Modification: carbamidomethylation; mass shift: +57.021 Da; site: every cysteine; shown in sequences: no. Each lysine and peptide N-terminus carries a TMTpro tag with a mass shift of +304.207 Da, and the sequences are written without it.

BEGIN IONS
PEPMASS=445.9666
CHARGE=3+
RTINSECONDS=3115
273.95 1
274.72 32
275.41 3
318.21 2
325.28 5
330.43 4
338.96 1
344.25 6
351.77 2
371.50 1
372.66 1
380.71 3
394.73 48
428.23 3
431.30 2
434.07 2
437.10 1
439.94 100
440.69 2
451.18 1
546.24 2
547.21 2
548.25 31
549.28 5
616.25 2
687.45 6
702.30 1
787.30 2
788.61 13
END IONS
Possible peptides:
1. VIVATPK, probability 95%
Mods: only the fixed ones | Molecular formula: C50[13C]14H112N10[15N]4O15 | Calculated mass: 1334.8783 Da | Precursor mass error: -0.2 ppm | Explained intensity: 88% | Bond coverage: 3 of 6 | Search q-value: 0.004 | Protein's organism: Homo sapiens | Neutral mass: 1334.878 Da
Peak assignments: 274.72 is y2^2, 325.28 is y3^2, 344.25 is b4^2, 351.77 is y4-H2O^2, 394.73 is b5^2, 439.94 is prec-H2O^3, 548.25 is y2, 549.28 is y2 13C, 616.25 is b3, 687.45 is b4, 788.61 is b5

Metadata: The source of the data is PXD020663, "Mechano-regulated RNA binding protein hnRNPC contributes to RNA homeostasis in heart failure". The sample is from Homo sapiens. Proteins were proteolysed with trypsin. The peptide ions were fragmented by CID; the mass spectrometer was Orbitrap Fusion Lumos. Low-resolution MS/MS; allow 0.5 m/z on fragment masses.